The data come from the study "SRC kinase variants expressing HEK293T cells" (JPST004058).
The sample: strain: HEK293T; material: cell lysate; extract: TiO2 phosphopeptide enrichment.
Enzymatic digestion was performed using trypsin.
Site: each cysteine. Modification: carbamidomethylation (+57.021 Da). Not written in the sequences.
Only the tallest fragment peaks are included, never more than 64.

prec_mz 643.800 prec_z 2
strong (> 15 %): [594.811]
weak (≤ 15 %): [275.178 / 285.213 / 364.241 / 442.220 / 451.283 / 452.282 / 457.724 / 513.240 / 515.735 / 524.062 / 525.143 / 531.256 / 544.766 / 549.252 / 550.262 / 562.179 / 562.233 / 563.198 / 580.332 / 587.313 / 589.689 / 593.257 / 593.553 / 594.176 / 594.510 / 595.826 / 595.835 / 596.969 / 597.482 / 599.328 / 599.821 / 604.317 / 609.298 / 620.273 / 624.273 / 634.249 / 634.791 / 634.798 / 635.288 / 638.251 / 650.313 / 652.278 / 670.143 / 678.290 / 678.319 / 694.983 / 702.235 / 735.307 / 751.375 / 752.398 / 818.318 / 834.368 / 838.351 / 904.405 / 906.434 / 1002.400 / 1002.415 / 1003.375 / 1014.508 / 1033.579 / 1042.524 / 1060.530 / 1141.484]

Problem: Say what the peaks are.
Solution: y5 at 609.30, y8 +PS[+79.9663]E at 1002.40, b4 at 549.25, b5 +E at 678.29, b6 +G at 735.31, y8-H3PO4 at 904.41, y9-H3PO4 at 1060.53, y9-NH3 at 1141.48, b3-H2O at 364.24, b4-H3PO4 at 451.28, b7-H3PO4 at 751.38, b8-H3PO4++ at 457.72, b9-H3PO4 at 1042.52, b9-NH3++ at 562.23, p-H3PO4++ at 594.81, p-H2O++ at 634.79, p-NH3++ at 635.29

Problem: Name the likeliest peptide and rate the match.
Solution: KRPS[+79.9663]EGNYQK
P(correct): 0.99
Lower-ranked matches: -